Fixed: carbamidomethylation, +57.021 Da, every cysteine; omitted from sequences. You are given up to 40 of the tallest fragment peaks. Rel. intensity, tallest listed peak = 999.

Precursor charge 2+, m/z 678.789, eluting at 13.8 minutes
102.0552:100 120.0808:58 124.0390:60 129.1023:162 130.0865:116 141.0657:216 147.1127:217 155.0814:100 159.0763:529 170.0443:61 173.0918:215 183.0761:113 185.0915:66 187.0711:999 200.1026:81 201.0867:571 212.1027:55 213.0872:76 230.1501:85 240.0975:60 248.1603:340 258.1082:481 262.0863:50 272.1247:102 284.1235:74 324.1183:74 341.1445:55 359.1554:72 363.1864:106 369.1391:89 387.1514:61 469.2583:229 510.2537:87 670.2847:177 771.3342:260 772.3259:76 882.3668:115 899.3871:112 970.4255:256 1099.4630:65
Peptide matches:
  GEAEAQTCFDTK | 0.99
Formula: C55H85N15O23S
Share of listed intensity explained: 83%
Ion assignments: 102.0552 is imm. E; 120.0808 is imm. F; 129.1023 is y1-18; 130.0865 is y1-17; 147.1127 is y1; 159.0763 is a2; 173.0918 is int(EA-28); 183.0761 is int(EA-18); 187.0711 is b2; 200.1026 is int(AQ); 201.0867 is int(EA); 230.1501 is y2-18; 240.0975 is b3-18; 248.1603 is y2; 258.1082 is b3; 262.0863 is int(TC); 272.1247 is int(AEA); 359.1554 is a4; 363.1864 is y3; 369.1391 is b4-18; 387.1514 is b4; 510.2537 is y4; 670.2847 is y5; 771.3342 is y6; 882.3668 is y7-17; 899.3871 is y7; 970.4255 is y8; 1099.4630 is y9

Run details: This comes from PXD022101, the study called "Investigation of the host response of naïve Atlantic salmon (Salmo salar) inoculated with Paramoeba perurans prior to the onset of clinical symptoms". The sample is from Salmo salar. Experimental condition: material: blood serum. Peptides were produced with trypsin as the protease. Acquisition details: instrument Q Exactive, fragmentation HCD.